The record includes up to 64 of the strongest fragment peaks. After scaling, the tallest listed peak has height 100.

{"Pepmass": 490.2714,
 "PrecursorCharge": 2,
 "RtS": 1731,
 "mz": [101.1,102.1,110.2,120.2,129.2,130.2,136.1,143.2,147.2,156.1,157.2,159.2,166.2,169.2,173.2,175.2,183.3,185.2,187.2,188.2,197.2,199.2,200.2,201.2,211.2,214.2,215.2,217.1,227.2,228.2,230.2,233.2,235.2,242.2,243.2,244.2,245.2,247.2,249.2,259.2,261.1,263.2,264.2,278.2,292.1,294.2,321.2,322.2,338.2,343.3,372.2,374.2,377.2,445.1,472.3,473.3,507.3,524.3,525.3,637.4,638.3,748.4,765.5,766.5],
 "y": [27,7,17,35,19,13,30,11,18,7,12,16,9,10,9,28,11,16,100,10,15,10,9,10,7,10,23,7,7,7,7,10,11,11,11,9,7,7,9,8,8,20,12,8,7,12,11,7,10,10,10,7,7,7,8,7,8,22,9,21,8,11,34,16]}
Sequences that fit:
  TLQIWYR (confident)
Formula: C47H70N12O11; Calculated mass: 978.5287 Da; Error: -0.5 ppm; Backbone bonds with an ion: 5 of 6; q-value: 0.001; Source protein: Probable NADH dehydrogenase [ubiquinone] iron-sulfur protein 7, mitochondrial (408909, A0A7M7R6S2); Organism: Apis mellifera
Annotation:
175.2	y1
338.2	y2
524.3	y3
637.4	y4
765.5	y5
215.2	b2
343.3	b3
157.2	y1-H2O
321.2	y2-NH3
507.3	y3-NH3
748.4	y5-NH3
197.2	b2-H2O
187.2	a2
136.1	imm Y
159.2	imm W
525.3	y3 M+1
638.3	y4 M+1
766.5	y5 M+1

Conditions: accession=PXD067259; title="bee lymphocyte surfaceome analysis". Sample species: Apis mellifera. Conditions of this sample: material: hemocytes; extract: cell-surface tryptic shaving peptides. The proteins underwent trypsin digestion. The measurements used Orbitrap Exploris 240 as the mass spectrometer and HCD for fragmentation. Fragments were measured at unit resolution, so match them within 0.5 m/z.